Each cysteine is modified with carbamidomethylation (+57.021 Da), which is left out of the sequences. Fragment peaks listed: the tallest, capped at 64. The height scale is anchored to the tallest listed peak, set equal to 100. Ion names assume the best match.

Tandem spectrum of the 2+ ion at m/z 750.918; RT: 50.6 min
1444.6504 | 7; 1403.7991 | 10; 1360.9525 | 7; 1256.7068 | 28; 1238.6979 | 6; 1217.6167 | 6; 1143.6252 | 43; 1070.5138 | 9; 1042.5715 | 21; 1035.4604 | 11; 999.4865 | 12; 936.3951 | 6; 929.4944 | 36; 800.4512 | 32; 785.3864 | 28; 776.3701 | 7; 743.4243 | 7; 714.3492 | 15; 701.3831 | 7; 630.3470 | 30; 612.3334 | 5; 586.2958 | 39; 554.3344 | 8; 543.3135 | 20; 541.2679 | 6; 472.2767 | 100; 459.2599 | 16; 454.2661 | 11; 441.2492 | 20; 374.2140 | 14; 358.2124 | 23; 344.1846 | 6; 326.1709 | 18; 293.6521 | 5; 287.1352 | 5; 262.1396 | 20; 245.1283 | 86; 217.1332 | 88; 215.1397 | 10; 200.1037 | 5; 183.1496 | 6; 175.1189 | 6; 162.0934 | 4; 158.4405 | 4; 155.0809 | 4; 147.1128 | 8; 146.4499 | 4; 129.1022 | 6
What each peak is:
  147.1128 y1 +K
  262.1396 y2 +D
  472.2767 y4 +PL
  543.3135 y5 +A
  630.3470 y6 +S
  743.4243 y7 +I
  800.4512 y8 +G
  929.4944 y9 +E
  1042.5715 y10 +L
  1143.6252 y11 +T
  1256.7068 y12 +L
  245.1283 b2 +PF
  358.2124 b3 +L
  459.2599 b4 +T
  701.3831 b6 +LE
  129.1022 y1-H2O
  454.2661 y4-H2O
  612.3334 y6-H2O
  1238.6979 y12-H2O
  441.2492 b4-H2O
  554.3344 b5-H2O
  217.1332 a2
  215.1397 int. LT
  326.1709 int. PLD
Top candidate: PFLTLEGISAPLDK - fairly confident, 90%
Calculated monoisotopic mass: 1499.8235 Da; Intensity explained: 74%; Cleavages seen: 11 of 13; Neutral mass: 1499.821 Da; Order not shown by the fragments: P1-F2, P11-L12

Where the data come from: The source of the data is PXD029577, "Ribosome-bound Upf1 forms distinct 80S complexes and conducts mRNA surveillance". Species of origin: Saccharomyces cerevisiae. Sample details: method: Orbitrap Fusion Lumos, C-terminal FLAG tag dataset. The proteins had been digested by trypsin.